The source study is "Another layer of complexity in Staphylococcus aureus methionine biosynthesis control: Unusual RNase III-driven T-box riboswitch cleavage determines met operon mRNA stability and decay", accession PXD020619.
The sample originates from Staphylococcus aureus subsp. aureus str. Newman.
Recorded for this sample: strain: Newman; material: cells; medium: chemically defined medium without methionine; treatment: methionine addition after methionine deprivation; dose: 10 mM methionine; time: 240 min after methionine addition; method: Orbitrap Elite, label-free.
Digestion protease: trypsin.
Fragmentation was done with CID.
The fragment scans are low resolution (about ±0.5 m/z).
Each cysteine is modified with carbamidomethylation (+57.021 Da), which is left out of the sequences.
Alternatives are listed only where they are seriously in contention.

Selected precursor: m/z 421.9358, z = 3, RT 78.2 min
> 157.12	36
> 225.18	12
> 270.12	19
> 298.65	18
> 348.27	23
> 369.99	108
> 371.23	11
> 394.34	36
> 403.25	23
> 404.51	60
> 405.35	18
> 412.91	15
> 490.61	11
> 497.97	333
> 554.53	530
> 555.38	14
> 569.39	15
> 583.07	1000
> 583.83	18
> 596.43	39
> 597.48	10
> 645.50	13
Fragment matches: 596.43 [y5]; 348.27 [y6 2+ +V]; 497.97 [y8 2+ +WL]; 554.53 [y9 2+ +L]; 369.99 [y9 3+]; 583.07 [y10 2+ +G]; 569.39 [b5]; 597.48 [y5 iso1]
Likeliest peptide: VGLWLVPKPVR
How sure: 0.50
Other candidates: VGLWIVPKPVR (confidence 0.50)
Precursor neutral mass: 1262.786 Da